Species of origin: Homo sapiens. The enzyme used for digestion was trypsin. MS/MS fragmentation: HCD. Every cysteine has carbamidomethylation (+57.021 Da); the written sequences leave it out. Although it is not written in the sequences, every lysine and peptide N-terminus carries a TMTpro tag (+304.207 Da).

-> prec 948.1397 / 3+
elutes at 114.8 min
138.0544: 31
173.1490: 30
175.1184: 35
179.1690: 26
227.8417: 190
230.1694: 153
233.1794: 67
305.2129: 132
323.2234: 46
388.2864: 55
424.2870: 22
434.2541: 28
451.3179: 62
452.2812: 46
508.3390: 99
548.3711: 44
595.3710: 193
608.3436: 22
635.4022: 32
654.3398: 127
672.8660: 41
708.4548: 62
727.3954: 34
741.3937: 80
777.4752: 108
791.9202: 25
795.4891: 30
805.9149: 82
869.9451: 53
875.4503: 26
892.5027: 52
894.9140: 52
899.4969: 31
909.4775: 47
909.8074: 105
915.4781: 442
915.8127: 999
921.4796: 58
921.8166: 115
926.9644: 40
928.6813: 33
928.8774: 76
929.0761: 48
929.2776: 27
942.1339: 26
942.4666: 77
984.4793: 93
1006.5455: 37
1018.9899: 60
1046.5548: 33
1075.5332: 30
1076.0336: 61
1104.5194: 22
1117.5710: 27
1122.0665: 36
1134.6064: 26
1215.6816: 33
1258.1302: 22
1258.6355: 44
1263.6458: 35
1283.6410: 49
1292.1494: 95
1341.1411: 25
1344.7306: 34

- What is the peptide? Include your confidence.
  FSDKEEHEQNDS[+79.9663]ISGK
Probability: 0.99
Competing matches: -

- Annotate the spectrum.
  305.2129 is intact tag, 424.2870 is a1, 451.3179 is y1, 452.2812 is b1, 508.3390 is y2, 595.3710 is y3, 608.3436 is b5^2+, 654.3398 is b3, 672.8660 is b6^2+, 708.4548 is y4, 741.3937 is b7^2+, 777.4752 is y5-98, 805.9149 is b8^2+, 869.9451 is b9^2+, 875.4503 is y5, 892.5027 is y6-98, 915.4781 is prec-98^3+, 915.8127 is prec-98^3+ M+1, 926.9644 is b10^2+, 942.1339 is prec-18^3+, 942.4666 is prec-17^3+, 984.4793 is b11^2+, 1006.5455 is y7-98, 1018.9899 is b12-98^2+, 1075.5332 is b13-98^2+, 1076.0336 is b13-98^2+ M+1, 1104.5194 is y7, 1134.6064 is y8-98, 1215.6816 is b5, 1263.6458 is y9-98, 1344.7306 is b6

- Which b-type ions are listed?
  b1, b3, b5, b6, b7, b8, b9, b10 and b11.

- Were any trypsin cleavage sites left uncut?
  1, after K4.

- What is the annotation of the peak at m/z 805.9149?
  m/z 805.9149 is due to b8^2+, that is, the first 8 residues (FSDKEEHE), charge 2+.